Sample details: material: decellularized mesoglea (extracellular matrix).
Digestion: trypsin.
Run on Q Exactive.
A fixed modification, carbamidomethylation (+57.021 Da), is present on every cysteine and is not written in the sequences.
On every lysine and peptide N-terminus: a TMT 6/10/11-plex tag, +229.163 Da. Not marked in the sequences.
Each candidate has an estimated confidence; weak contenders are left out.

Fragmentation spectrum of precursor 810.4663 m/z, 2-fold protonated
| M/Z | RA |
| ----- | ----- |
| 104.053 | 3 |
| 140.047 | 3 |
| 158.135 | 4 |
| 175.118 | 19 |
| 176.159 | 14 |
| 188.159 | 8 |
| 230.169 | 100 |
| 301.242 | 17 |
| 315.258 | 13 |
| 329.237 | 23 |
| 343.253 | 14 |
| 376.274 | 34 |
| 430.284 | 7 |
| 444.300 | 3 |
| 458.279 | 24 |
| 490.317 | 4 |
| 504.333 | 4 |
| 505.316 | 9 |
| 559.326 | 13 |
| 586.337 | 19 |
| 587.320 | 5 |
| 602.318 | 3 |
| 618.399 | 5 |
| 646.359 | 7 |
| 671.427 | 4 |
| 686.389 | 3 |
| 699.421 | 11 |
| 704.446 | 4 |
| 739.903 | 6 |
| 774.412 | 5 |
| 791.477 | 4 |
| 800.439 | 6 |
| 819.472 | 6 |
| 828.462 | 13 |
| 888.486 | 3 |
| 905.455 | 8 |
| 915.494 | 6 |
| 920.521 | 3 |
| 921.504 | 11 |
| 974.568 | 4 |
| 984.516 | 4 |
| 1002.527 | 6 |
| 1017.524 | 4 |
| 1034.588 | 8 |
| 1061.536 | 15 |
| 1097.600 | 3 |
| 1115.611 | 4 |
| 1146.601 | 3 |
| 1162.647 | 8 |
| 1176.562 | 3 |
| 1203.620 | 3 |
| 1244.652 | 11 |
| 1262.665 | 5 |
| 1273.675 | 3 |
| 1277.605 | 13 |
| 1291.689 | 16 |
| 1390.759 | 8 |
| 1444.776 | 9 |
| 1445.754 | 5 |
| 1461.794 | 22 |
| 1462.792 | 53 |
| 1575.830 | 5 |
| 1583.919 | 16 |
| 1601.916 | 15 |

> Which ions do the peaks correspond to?
| m/z | ion |
|---|---|
| 376.274 | y1 |
| 490.317 | y2 |
| 974.568 | y6 |
| 343.253 | b1 |
| 430.284 | b2 |
| 646.359 | b4 |
| 888.486 | b6 |
| 1017.524 | b7 |
| 1244.652 | b9 |
| 315.258 | a1 |
| 230.169 | cleaved tag |

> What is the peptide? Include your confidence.
LSTDLEEINK - very high

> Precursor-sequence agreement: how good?
Theoretical m/z = 810.4665, thus error = -0.2 ppm.

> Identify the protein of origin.
RING finger protein unkempt (NEMVEDRAFT_v1g84932, A7RKQ0), residues 600 to 609 (not unique: other genes encoding it, 1).

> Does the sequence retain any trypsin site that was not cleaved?
There are none.